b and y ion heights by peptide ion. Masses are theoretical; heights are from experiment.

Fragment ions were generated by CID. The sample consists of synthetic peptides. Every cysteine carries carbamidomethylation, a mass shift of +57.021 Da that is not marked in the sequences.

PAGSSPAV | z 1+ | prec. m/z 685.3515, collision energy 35
226.1186/157 (b3+)
286.1761/671 (y3+)
313.1506/143 (b4+)
373.2082/400 (y4+)
400.1827/999 (b5+)
460.2402/29 (y5+)
497.2354/143 (b6+)
517.2617/128 (y6+)
568.2725/400 (b7+)
588.2988/143 (y7+)

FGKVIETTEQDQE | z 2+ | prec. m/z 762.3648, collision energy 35
276.1190/40 (y2+)
333.1921/60 (b3+)
337.6972/10 (b6++)
388.2211/30 (b7++)
391.1460/60 (y3+)
432.2605/130 (b4+)
438.7449/20 (b8++)
503.2662/20 (b9++)
519.2045/130 (y4+)
545.3446/609 (b5+)
567.2955/30 (b10++)
624.8090/140 (b11++)
648.2471/100 (y5+)
660.3199/20 (y11++)
674.3872/549 (b6+)
688.8383/999 (b12++)
749.2948/140 (y6+)
775.4349/250 (b7+)
850.3425/370 (y7+)
876.4825/190 (b8+)
979.3851/509 (y8+)
1005.5251/220 (b9+)
1092.4691/110 (y9+)
1133.5837/230 (b10+)
1191.5376/70 (y10+)
1248.6107/370 (b11+)
1376.6539/20 (y12+)

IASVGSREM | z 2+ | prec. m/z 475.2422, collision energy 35
150.0583/160 (y1+)
185.1284/310 (b2+)
261.6207/110 (y4++)
272.1605/120 (b3+)
279.1009/120 (y2+)
336.1954/30 (b7++)
371.2289/110 (b4+)
383.1816/170 (y7++)
400.7167/340 (b8++)
418.7002/60 (y8++)
428.2504/90 (b5+)
435.2020/50 (y3+)
522.2341/150 (y4+)
579.2555/999 (y5+)
671.3835/210 (b7+)
678.3239/180 (y6+)
765.3560/919 (y7+)
800.4261/460 (b8+)
836.3931/90 (y8+)

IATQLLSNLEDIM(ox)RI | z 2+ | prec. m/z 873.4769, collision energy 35
414.2347/40 (b4+)
510.2632/30 (y8++)
527.3188/90 (b5+)
548.3225/130 (y4+)
610.3212/10 (y10++)
640.4028/130 (b6+)
663.3494/180 (y5+)
727.4349/60 (b7+)
730.8925/50 (y12++)
781.4163/140 (y13++)
792.3920/210 (y6+)
807.9296/999 (b14++)
816.9349/160 (y14++)
841.4778/280 (b8+)
905.4761/80 (y7+)
954.5618/130 (b9+)
1019.5190/170 (y8+)
1083.6045/110 (b10+)
1106.5510/340 (y9+)
1198.6313/90 (b11+)
1219.6351/180 (y10+)
1332.7191/50 (y11+)

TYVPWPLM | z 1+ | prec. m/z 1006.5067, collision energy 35
360.1952/240 (y3+)
546.2745/30 (y4+)
643.3272/999 (y5+)
647.3188/160 (b5+)
742.3956/70 (y6+)
744.3715/70 (b6+)
857.4556/110 (b7+)

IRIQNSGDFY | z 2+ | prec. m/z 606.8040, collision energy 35
182.0812/160 (y1+)
270.1924/150 (b2+)
313.1927/20 (b5++)
329.1496/400 (y2+)
356.7086/10 (b6++)
383.2765/70 (b3+)
385.2194/10 (b7++)
442.7329/180 (b8++)
444.1765/70 (y3+)
501.1980/190 (y4+)
511.3351/290 (b4+)
516.2671/999 (b9++)
550.2620/40 (y9++)
588.2300/450 (y5+)
625.3780/210 (b5+)
702.2729/190 (y6+)
712.4100/240 (b6+)
769.4315/120 (b7+)
830.3315/70 (y7+)
884.4584/699 (b8+)
943.4156/300 (y8+)
1031.5269/599 (b9+)

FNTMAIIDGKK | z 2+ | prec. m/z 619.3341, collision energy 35
262.1186/396 (b2+)
332.2292/270 (y3+)
363.1663/270 (b3+)
438.2546/16 (y8++)
447.2562/285 (y4+)
488.7784/412 (y9++)
494.2068/48 (b4+)
546.2813/380 (b10++)
560.3402/476 (y5+)
565.2439/143 (b5+)
673.4243/587 (y6+)
678.3279/143 (b6+)
744.4614/999 (y7+)
791.4120/48 (b7+)
875.5019/650 (y8+)
906.4390/95 (b8+)
963.4604/32 (b9+)
976.5496/967 (y9+)
1090.5925/63 (y10+)
1091.5554/111 (b10+)